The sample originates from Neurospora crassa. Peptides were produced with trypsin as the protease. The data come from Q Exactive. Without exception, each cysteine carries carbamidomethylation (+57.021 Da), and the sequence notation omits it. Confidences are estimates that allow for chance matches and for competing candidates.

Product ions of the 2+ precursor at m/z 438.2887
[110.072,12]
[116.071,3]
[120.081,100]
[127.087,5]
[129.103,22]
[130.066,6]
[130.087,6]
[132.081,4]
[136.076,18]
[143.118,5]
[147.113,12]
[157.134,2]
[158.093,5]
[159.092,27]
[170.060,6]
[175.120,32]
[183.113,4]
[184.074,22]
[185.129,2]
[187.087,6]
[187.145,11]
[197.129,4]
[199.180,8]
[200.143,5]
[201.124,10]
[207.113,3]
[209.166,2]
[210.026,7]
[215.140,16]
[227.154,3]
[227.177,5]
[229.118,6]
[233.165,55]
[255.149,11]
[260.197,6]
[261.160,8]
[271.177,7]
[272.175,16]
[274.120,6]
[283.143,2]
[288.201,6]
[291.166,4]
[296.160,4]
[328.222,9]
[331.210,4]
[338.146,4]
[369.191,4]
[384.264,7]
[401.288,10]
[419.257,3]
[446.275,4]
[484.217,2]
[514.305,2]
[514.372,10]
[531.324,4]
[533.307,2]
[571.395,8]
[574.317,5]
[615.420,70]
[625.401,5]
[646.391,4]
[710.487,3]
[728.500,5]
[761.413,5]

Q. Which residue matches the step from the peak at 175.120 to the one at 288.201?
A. The separation is 113.081, consistent with leucine or isoleucine (L/I) at residue mass 113.084.

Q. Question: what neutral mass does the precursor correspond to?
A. Using (m/z − 1.00728) × 2, the mass is 874.563 Da.

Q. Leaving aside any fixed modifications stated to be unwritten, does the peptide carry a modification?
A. Nope.

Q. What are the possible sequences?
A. FITLLIR
How sure: high, 99%

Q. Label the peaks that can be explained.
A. {"y1": 175.120, "y2": 288.201, "y3": 401.288, "y4": 514.372, "y5": 615.420, "y6": 728.500, "b2": 261.160, "y1-NH3": 158.093, "y2-NH3": 271.177, "y3-NH3": 384.264, "y6-H2O": 710.487, "a2": 233.165, "internal IT-CO": 187.145, "internal IT-H2O": 197.129, "internal LL-CO": 199.180, "internal IT": 215.140, "internal LL": 227.177, "internal ITL": 328.222, "immonium F": 120.081}

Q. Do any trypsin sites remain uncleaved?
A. No missed cleavages.